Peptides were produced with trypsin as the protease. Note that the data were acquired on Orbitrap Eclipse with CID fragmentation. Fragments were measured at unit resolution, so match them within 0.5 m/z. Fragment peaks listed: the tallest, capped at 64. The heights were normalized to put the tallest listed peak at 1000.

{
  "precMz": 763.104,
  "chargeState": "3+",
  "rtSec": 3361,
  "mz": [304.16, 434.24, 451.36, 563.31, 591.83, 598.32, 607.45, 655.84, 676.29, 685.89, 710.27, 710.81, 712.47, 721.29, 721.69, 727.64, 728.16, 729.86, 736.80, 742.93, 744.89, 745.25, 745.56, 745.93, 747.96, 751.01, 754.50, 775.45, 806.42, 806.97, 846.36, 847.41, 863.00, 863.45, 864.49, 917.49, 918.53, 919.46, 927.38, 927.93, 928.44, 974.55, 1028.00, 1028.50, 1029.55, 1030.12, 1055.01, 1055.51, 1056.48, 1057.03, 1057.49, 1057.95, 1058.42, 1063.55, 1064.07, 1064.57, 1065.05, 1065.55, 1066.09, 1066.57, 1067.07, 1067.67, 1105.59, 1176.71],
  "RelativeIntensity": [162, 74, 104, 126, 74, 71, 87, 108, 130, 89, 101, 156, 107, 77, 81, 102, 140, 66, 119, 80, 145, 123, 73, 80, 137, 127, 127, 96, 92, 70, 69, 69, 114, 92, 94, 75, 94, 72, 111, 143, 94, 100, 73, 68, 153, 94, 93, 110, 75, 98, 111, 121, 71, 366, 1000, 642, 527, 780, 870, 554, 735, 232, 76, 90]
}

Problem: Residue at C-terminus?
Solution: Lysine [K].

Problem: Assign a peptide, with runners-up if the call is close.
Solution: (tmtpro)-EEIVAAGHAQLAADRK(tmtpro), 99%

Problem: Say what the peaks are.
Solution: 451.36 y1, 607.45 y2, 864.49 y5, 1105.59 y7, 1176.71 y8, 685.89 y10(2+), 721.69 y11(2+), 806.42 y13(2+), 863.00 y14(2+), 927.93 y15(2+), 434.24 b1, 563.31 b2, 676.29 b3, 775.45 b4, 846.36 b5, 917.49 b6, 974.55 b7, 591.83 b9(2+), 655.84 b10(2+), 847.41 y5-NH3, 712.47 b11(2+) or y11-H2O(2+), 747.96 b12(2+) or y12-H2O(2+)

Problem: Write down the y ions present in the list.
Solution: y1, y2, y5, y7, y8, y10, y11, y13, y14 and y15.

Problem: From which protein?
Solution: ATP synthase subunit b (atpF, A0A291QGD3), residues 116 to 131.

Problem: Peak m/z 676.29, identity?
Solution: The peak at m/z 676.29 comes from b3, that is, the first 3 residues (EEI), charge 1+.

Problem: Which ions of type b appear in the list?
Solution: b1, b2, b3, b4, b5, b6, b7, b9 and b10.